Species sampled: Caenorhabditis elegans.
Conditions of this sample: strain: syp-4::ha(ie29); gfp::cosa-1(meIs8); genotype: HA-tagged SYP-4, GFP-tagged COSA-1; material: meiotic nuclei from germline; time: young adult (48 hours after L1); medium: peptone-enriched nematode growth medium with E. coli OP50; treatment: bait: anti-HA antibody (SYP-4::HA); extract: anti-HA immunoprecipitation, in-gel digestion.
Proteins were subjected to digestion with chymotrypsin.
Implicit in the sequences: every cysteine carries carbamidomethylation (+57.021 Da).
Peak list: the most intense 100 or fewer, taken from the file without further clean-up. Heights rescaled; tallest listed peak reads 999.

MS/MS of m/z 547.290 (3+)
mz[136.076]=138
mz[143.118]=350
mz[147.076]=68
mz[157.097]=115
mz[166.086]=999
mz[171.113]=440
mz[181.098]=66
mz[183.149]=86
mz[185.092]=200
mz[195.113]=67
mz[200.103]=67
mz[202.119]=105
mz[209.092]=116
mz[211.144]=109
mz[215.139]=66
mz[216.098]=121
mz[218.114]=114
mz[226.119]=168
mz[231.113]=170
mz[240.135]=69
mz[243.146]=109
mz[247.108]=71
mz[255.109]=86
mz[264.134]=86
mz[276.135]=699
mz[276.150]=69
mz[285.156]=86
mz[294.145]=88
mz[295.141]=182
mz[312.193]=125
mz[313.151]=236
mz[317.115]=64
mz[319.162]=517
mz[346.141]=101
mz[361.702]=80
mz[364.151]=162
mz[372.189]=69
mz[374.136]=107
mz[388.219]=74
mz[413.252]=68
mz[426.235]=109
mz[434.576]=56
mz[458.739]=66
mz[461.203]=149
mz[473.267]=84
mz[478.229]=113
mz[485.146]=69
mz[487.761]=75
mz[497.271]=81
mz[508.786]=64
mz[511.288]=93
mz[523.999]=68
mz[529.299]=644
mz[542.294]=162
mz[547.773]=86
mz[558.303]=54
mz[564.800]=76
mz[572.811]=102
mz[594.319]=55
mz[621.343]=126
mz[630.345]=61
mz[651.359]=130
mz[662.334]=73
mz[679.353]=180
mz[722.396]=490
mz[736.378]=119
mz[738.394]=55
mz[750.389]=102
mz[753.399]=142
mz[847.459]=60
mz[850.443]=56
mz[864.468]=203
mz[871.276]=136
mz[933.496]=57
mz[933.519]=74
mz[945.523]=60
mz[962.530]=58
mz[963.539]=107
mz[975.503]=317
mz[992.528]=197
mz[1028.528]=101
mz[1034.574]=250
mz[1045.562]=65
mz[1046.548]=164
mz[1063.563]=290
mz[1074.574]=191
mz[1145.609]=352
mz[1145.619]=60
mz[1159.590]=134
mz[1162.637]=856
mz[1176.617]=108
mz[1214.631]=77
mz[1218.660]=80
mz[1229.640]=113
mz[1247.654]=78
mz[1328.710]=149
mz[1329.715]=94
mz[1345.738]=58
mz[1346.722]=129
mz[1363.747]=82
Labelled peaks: y1+ at 166.086 | y2+ at 294.145 | y4+ at 478.229 | b2+ at 171.113 | b3+ at 285.156 | b4+ at 413.252 | b5+ at 542.294 | b6+ at 679.353 | b7+ at 736.378 | b8+ at 864.468 | b9+ at 963.539 | b10+ at 1034.574 | b11+ at 1162.637 | b12++ at 630.345 | b13+ at 1346.722 | y2-H2O+ at 276.135 | y3-NH3+ at 364.151 | y4-NH3+ at 461.203 | b9-H2O+ at 945.523 | b9-H2O++ at 473.267 | b10-H2O++ at 508.786 | b11-NH3+ at 1145.609 | b11-H2O++ at 572.811 | b12-H2O++ at 621.343 | b13-H2O+ at 1328.710 | a2+ at 143.118 | a6+ at 651.359 | internal QPS-H2O at 295.141 | internal QPS at 313.151 | internal NKE at 372.189 | b13-H2O+ iso1 at 1329.715
Possible identities:
- VANKEHGKVAQPSQF | firm
Elemental formula: C72H114N22O22; Calculated mass: 1638.8478 Da; Bond coverage: 13 of 14; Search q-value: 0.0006; Protein match: CID domain-containing protein 1 (cids-1, P34281); Organism: Caenorhabditis elegans; Cleavage: one end was not made by the enzyme